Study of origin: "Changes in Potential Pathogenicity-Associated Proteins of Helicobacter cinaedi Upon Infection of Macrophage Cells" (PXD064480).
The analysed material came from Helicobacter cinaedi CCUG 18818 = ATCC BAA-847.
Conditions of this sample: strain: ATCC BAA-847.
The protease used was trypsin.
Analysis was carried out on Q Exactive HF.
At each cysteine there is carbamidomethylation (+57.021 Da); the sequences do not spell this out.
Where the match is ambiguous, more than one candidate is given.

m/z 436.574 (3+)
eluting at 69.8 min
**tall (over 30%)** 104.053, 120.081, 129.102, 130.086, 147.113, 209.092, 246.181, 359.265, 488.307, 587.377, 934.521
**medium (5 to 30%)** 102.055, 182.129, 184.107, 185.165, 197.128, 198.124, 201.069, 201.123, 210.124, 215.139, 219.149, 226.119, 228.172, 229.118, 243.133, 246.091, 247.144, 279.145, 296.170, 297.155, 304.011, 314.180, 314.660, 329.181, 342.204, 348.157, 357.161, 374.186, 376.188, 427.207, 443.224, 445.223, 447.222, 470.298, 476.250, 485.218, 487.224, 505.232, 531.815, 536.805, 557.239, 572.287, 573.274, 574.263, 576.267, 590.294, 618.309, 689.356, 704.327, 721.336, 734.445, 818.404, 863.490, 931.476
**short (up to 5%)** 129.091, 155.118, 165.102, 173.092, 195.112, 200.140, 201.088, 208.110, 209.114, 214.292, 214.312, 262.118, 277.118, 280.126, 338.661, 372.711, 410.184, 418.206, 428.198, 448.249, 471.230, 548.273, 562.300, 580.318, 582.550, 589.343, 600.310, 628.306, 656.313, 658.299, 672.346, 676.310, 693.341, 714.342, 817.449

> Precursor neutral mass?
Neutral mass = 3 × (m/z − 1.00728) = 1306.700 Da.

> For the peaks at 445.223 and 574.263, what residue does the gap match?
The gap amounts to 129.040; the matching residue is glutamate (E) at residue mass 129.043.

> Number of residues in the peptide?
Length: 11 residues.

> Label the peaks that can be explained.
y1 = 147.113, y2 = 246.181, y3 = 359.265, y4 = 488.307, y5 = 587.377, y6 = 734.445, y7 = 863.490, y8 = 934.521, y9++ = 531.815, b2 = 246.091, b3 = 374.186, b4 = 445.223, b5 = 574.263, b6 = 721.336, y1-H2O = 129.102, y1-NH3 = 130.086, y2-H2O = 228.172, y4-H2O = 470.298, y10-NH3++ = 580.318, b3-NH3 = 357.161, b4-H2O = 427.207, b4-NH3 = 428.198, b5-NH3 = 557.239, a6 = 693.341, int(AE-CO) = 173.092, int(KA) = 200.140, int(AE) = 201.088, int(VE-CO) = 201.123, int(EL-CO) = 215.139, int(FV-CO) = 219.149, int(VE) = 229.118, int(EL) = 243.133, int(FV) = 247.144, int(EF) = 277.118, int(NKA) = 314.180, int(KAE) = 329.181, int(VEL) = 342.204, int(AEF) = 348.157, int(EFV) = 376.188, int(NKAE) = 443.224, int(AEFV) = 447.222, int(KAEF) = 476.250, int(EFVE) = 505.232, immonium E = 102.055, immonium M = 104.053, immonium F = 120.081

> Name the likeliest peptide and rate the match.
- MNKAEFVELVK - 99%

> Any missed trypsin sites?
1 found, after K3.

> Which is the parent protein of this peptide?
DNA-binding protein HU (hup, A0AAI8QHU3), residues 1 to 11.